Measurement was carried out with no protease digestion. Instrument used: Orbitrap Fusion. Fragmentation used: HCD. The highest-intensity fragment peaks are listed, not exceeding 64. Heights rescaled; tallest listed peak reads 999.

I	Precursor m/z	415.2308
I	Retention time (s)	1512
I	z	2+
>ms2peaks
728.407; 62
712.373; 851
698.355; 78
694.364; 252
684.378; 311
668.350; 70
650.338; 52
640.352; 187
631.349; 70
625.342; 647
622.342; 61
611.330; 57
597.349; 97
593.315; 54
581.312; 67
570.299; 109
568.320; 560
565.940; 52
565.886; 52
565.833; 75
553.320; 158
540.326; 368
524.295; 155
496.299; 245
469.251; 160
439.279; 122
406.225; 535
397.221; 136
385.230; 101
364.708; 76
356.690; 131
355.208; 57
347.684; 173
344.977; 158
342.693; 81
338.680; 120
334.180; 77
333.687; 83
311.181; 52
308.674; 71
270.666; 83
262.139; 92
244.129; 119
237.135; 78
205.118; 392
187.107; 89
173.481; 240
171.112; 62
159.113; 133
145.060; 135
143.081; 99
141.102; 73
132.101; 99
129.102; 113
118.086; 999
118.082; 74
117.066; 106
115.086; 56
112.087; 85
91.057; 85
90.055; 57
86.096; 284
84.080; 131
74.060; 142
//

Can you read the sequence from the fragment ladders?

The 2+ precursor at m/z 415.2308 corresponds to a neutral mass of 828.447 Da.

Starting from water plus a proton (19.018), the y series reads from the C-terminus:
y1 118.086: +99.068 = V
y2 205.118: +87.032 = S
y3 262.139: +57.021 = G
y 631.349: +369.210 = unidentified residues
y 728.407: +97.058 = P
Spacing between the final y ion and MH+: 101.05 = T

b series from the N-terminal end, starting value H+ (1.007):
b 355.208: +354.201 = unidentified residues
b 469.251: +114.043 = perhaps N, or G + G
b 568.320: +99.069 = V
b 625.342: +57.022 = G
b 712.373: +87.031 = S
What remains between the final b ion and the whole peptide (MH+, less water)? 99.07 = V

From b 355.208, y 631.349 and the neutral mass: 156.10 = R

Result: TPR[114.043 Da]VGSV, incomplete where a mass is shown.

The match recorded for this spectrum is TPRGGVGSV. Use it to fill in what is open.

114.043 = GG (calculated 114.043)
Its calculated mass is 828.445 Da, and the precursor gives 828.447.

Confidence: secure, 99%
Labelled peaks: 118.086: y1+, 712.373: b8+, 625.342: b7+, 568.320: b6+, 406.225: prec-H2O++, 205.118: y2+, 540.326: a6+, 684.378: a8+, 694.364: b8-H2O+, 347.684: b8-H2O++, 469.251: b5+, 524.295: PRGGVG internal, 74.060: a1+, 145.060: GS internal, 356.690: b8++, 244.129: y3-H2O+, 117.066: GS-CO internal, 597.349: a7+, 262.139: y3+, 187.107: y2-H2O+, 112.087: imm(R-NH3), 364.708: y8++, 631.349: y7+, 728.407: y8+, 171.112: a2+, 355.208: b3+, 311.181: PRG internal